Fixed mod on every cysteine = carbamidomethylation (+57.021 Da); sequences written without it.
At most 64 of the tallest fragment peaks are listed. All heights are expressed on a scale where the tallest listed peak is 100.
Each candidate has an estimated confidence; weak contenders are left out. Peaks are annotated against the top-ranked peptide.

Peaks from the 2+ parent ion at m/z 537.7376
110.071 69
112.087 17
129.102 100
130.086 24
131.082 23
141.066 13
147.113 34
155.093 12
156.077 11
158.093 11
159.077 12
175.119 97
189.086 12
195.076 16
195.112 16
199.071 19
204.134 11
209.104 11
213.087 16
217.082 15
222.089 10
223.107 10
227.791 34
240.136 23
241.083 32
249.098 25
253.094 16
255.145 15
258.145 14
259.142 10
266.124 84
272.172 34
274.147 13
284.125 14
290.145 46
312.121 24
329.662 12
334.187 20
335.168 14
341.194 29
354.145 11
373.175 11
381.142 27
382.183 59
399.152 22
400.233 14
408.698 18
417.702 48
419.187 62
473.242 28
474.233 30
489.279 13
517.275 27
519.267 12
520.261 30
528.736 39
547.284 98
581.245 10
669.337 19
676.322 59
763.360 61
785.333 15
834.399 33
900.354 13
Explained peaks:
y4	547.284
y1	175.119
y3	419.187
y6	763.360
y6(2+)	382.183
y5	676.322
y7(2+)	417.702
y2	290.145
precursor-H2O(2+)	528.736
y7	834.399
b2	241.083
b4-H2O	381.142
b3	312.121
int(EK-H2O)	240.136
int(AS-CO)	131.082
b4	399.152
int(SE-H2O)	199.071
y7-H2O(2+)	408.698
immonium R-NH3	112.087
a2	213.087
int(SE)	217.082
b7	785.333
int(EK)	258.145
a3	284.125
b8	900.354
y4(2+)	274.147
int(AS-H2O)	141.066
int(AS)	159.077
y5-H2O(2+)	329.662
int(SE-CO)	189.086
y1-NH3	158.093
y6-H2O(2+)	373.175
Call: [Gln->pyro-Glu]-QEASEKEDR [99%]
Modifications: cyclisation to pyroglutamate on the N-terminus
Theoretical neutral mass: 1073.4625 Da
Precursor error: -1.8 ppm
Backbone bonds with an ion: 7 of 8
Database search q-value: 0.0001
Protein: Leucine-rich repeat-containing protein 47 (Lrrc47, Q505F5)
Organism: Mus musculus
Order not shown by the fragments: Q1-E2

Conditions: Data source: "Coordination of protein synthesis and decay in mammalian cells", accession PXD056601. organism=Mus musculus. Digest: trypsin. Instrument = Orbitrap Exploris 480; fragmentation = HCD.